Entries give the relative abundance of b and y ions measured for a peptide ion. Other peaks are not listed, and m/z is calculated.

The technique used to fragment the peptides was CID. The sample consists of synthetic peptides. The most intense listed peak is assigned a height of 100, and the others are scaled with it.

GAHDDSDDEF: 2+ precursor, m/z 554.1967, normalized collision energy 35
• (979.328,1) "y8"
• (942.307,100) "b9"
• (842.269,1) "y7"
• (813.265,19) "b8"
• (727.242,1) "y6"
• (698.238,8) "b7"
• (612.215,1) "y5"
• (583.211,2) "b6"
• (525.183,1) "y4"
• (496.179,2) "b5"
• (490.167,1) "y8^2"
• (471.657,48) "b9^2"
• (410.156,2) "y3"
• (407.136,4) "b8^2"
• (381.152,1) "b4"
• (349.622,1) "b7^2"
• (295.129,3) "y2"
• (292.109,1) "b6^2"
• (266.125,1) "b3"
• (166.086,13) "y1"

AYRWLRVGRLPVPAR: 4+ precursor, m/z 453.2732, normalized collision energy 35
• (1158.664,1) "b9"
• (1002.563,1) "b8"
• (865.537,1) "y8"
• (846.473,1) "b6"
• (818.483,1) "b14^2"
• (808.515,1) "y7"
• (782.965,2) "b13^2"
• (734.438,2) "b12^2"
• (710.438,1) "y12^2"
• (690.372,10) "b5"
• (652.414,10) "y6"
• (636.378,4) "b10^2"
• (617.399,1) "y11^2"
• (580.349,10) "y14^3"
• (579.836,10) "b9^2"
• (577.288,4) "b4"
• (560.857,2) "y10^2"
• (539.330,32) "y5"
• (522.312,18) "b13^3"
• (482.806,31) "y9^2"
• (473.961,39) "y12^3"
• (473.275,1) "b7^2"
• (456.939,2) "b11^3"
• (424.588,13) "b10^3"
• (423.740,18) "b6^2"
• (411.935,8) "y11^3"
• (404.761,3) "y7^2"
• (391.209,8) "b3"
• (386.893,100) "b9^3"
• (374.240,6) "y10^3"
• (345.690,3) "b5^2"
• (343.209,82) "y3"
• (334.859,1) "b8^3"
• (322.207,1) "y9^3"
• (315.852,1) "b7^3"
• (289.184,1) "y8^3"
• (289.148,1) "b4^2"
• (270.177,3) "y7^3"
• (270.169,3) "y5^2"
• (246.156,3) "y2"
• (235.108,2) "b2"
• (196.108,1) "b3^2"
• (175.119,21) "y1"
• (172.108,4) "y3^2"

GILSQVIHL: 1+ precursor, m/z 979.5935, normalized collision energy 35
• (922.572,1) "y8"
• (848.499,100) "b8"
• (809.488,9) "y7"
• (711.440,22) "b7"
• (696.404,10) "y6"
• (609.372,4) "y5"
• (598.356,25) "b6"
• (499.287,2) "b5"
• (481.313,8) "y4"
• (382.245,10) "y3"
• (371.229,1) "b4"
• (284.197,1) "b3"
• (269.161,1) "y2"

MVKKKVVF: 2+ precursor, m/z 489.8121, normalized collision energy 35
• (847.576,5) "y7"
• (813.538,16) "b7"
• (748.508,25) "y6"
• (714.469,6) "b6"
• (620.413,18) "y5"
• (615.401,2) "b5"
• (424.292,19) "y7^2"
• (407.273,100) "b7^2"
• (374.758,21) "y6^2"
• (364.223,4) "y3"
• (359.211,8) "b3"
• (308.204,1) "b5^2"
• (265.155,10) "y2"
• (244.157,1) "b4^2"
• (231.116,8) "b2"
• (166.086,8) "y1"

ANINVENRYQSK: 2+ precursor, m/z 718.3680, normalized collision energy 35
• (1364.692,1) "y11"
• (1289.623,21) "b11"
• (1250.649,8) "y10"
• (1202.591,66) "b10"
• (1137.565,47) "y9"
• (1074.533,28) "b9"
• (1023.522,39) "y8"
• (924.453,100) "y7"
• (911.469,27) "b8"
• (795.411,59) "y6"
• (755.368,1) "b7"
• (682.849,18) "y11^2"
• (681.368,16) "y5"
• (645.315,6) "b11^2"
• (641.325,8) "b6"
• (625.828,80) "y10^2"
• (601.799,3) "b10^2"
• (569.286,52) "y9^2"
• (537.770,2) "b9^2"
• (525.267,15) "y4"
• (512.283,25) "b5"
• (512.265,25) "y8^2"
• (462.730,3) "y7^2"
• (456.238,2) "b8^2"
• (413.214,10) "b4"
• (398.209,3) "y6^2"
• (362.203,6) "y3"
• (299.171,7) "b3"
• (234.145,15) "y2"

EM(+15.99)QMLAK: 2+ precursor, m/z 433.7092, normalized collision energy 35
• (737.368,16) "y6"
• (720.305,51) "b6"
• (649.268,5) "b5"
• (590.333,19) "y5"
• (536.184,7) "b4"
• (462.274,13) "y4"
• (405.144,100) "b3"
• (369.188,22) "y6^2"
• (331.234,16) "y3"
• (295.670,5) "y5^2"
• (277.085,17) "b2"
• (218.150,17) "y2"
• (147.113,37) "y1"

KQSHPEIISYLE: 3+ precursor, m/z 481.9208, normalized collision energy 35
• (1183.611,1) "b10"
• (1100.562,1) "y9"
• (1020.547,1) "b9"
• (963.503,1) "y8"
• (933.515,1) "b8"
• (866.451,1) "y7"
• (820.431,1) "b7"
• (737.408,1) "y6"
• (707.347,1) "b6"
• (658.330,2) "y11^2"
• (624.324,1) "y5"
• (594.301,3) "y10^2"
• (592.309,100) "b10^2"
• (578.305,4) "b5"
• (550.785,1) "y9^2"
• (511.240,5) "y4"
• (510.777,4) "b9^2"
• (481.252,1) "b4"
• (467.261,6) "b8^2"
• (424.208,3) "y3"
• (354.177,1) "b6^2"
• (344.193,1) "b3"
• (261.145,16) "y2"
• (257.161,1) "b2"
• (241.130,1) "b4^2"
• (148.060,36) "y1"

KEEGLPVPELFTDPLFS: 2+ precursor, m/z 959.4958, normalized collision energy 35
• (1789.889,1) "y16"
• (1665.873,2) "b15"
• (1660.847,1) "y15"
• (1552.789,1) "b14"
• (1531.804,1) "y14"
• (1474.783,1) "y13"
• (1455.737,27) "b13"
• (1361.699,26) "y12"
• (1340.710,7) "b12"
• (1264.646,1) "y11"
• (1239.662,12) "b11"
• (1165.578,87) "y10"
• (1092.594,20) "b10"
• (1068.525,1) "y9"
• (979.509,8) "b9"
• (939.482,6) "y8"
• (906.975,48) "b16^2"
• (850.467,7) "b8"
• (833.440,16) "b15^2"
• (826.398,12) "y7"
• (776.898,4) "b14^2"
• (753.414,100) "b7"
• (728.372,1) "b13^2"
• (679.330,3) "y6"
• (670.858,1) "b12^2"
• (654.346,1) "b6"
• (620.335,1) "b11^2"
• (578.282,3) "y5"
• (557.293,26) "b5"
• (490.258,1) "b9^2"
• (463.255,17) "y4"
• (444.209,1) "b4"
• (387.187,1) "b3"
• (366.202,1) "y3"

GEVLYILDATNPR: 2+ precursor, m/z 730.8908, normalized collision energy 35
• (1286.663,1) "b12"
• (1274.710,1) "y11"
• (1189.610,82) "b11"
• (1175.642,6) "y10"
• (1075.567,100) "b10"
• (1062.558,28) "y9"
• (974.519,36) "b9"
• (903.482,19) "b8"
• (899.495,36) "y8"
• (788.455,51) "b7"
• (786.410,50) "y7"
• (702.380,2) "y12^2"
• (675.371,41) "b6"
• (673.326,68) "y6"
• (637.859,10) "y11^2"
• (588.325,12) "y10^2"
• (562.287,17) "b5"
• (558.299,26) "y5"
• (487.262,31) "y4"
• (450.251,1) "y8^2"
• (399.224,7) "b4"
• (386.215,76) "y3"
• (286.140,5) "b3"
• (272.172,75) "y2"

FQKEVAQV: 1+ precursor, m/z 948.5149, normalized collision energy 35
• (831.436,100) "b7"
• (801.446,2) "y7"
• (703.377,71) "b6"
• (673.388,40) "y6"
• (632.340,69) "b5"
• (545.293,3) "y5"
• (533.272,39) "b4"
• (416.250,1) "y4"
• (404.229,6) "b3"
• (317.182,1) "y3"
• (276.134,5) "b2"

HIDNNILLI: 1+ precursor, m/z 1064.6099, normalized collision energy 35
• (933.515,100) "b8"
• (927.551,1) "y8"
• (820.431,52) "b7"
• (814.467,1) "y7"
• (707.347,36) "b6"
• (699.440,1) "y6"
• (594.263,8) "b5"
• (480.220,2) "b4"
• (471.354,1) "y4"
• (366.177,1) "b3"
• (358.270,1) "y3"

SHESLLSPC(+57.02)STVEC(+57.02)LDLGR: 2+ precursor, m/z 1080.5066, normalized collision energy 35
• (1985.894,1) "b18"
• (1935.915,3) "y17"
• (1928.873,3) "b17"
• (1815.789,7) "b16"
• (1806.872,6) "y16"
• (1719.840,4) "y15"
• (1700.762,4) "b15"
• (1606.756,18) "y14"
• (1587.678,1) "b14"
• (1493.672,75) "y13"
• (1427.647,6) "b13"
• (1406.640,100) "y12"
• (1309.588,3) "y11"
• (1298.604,7) "b12"
• (1199.536,2) "b11"
• (1149.557,6) "y10"
• (1098.488,1) "b10"
• (1062.525,24) "y9"
• (1036.991,3) "y18^2"
• (1011.456,5) "b9"
• (993.451,1) "b18^2"
• (968.461,3) "y17^2"
• (961.477,6) "y8"
• (908.398,1) "b16^2"
• (903.940,1) "y16^2"
• (862.409,13) "y7"
• (860.424,1) "y15^2"
• (851.426,2) "b8"
• (850.885,1) "b15^2"
• (803.882,1) "y14^2"
• (794.343,1) "b14^2"
• (754.373,41) "b7"
• (747.340,1) "y13^2"
• (733.366,10) "y6"
• (714.327,1) "b13^2"
• (667.341,31) "b6"
• (655.297,1) "y11^2"
• (600.272,1) "b11^2"
• (575.282,1) "y10^2"
• (573.336,2) "y5"
• (554.257,14) "b5"
• (531.766,1) "y9^2"
• (506.232,1) "b9^2"
• (460.251,5) "y4"
• (441.173,4) "b4"
• (354.141,6) "b3"
• (345.224,6) "y3"

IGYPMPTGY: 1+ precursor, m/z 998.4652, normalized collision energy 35
• (885.381,5) "y8"
• (828.360,33) "y7"
• (817.391,12) "b8"
• (760.370,9) "b7"
• (665.296,100) "y6"
• (659.322,2) "b6"
• (568.244,4) "y5"
• (562.269,20) "b5"
• (437.203,70) "y4"
• (431.229,1) "b4"
• (340.150,2) "y3"
• (334.176,1) "b3"

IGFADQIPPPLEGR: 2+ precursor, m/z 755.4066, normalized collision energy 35
• (1335.694,1) "b13"
• (1278.673,2) "b12"
• (1192.632,1) "y11"
• (1149.630,1) "b11"
• (1121.595,2) "y10"
• (1036.546,1) "b10"
• (1006.568,3) "y9"
• (939.493,1) "b9"
• (878.509,6) "y8"
• (842.441,3) "b8"
• (765.425,100) "y7"
• (745.388,40) "b7"
• (698.865,1) "y13^2"
• (670.354,1) "y12^2"
• (668.373,5) "y6"
• (632.304,5) "b6"
• (596.820,1) "y11^2"
• (571.320,2) "y5"
• (561.301,1) "y10^2"
• (504.245,3) "b5"
• (503.788,1) "y9^2"
• (474.267,1) "y4"
• (389.218,1) "b4"
• (383.216,1) "y7^2"
• (361.183,1) "y3"
• (318.181,1) "b3"
• (232.140,1) "y2"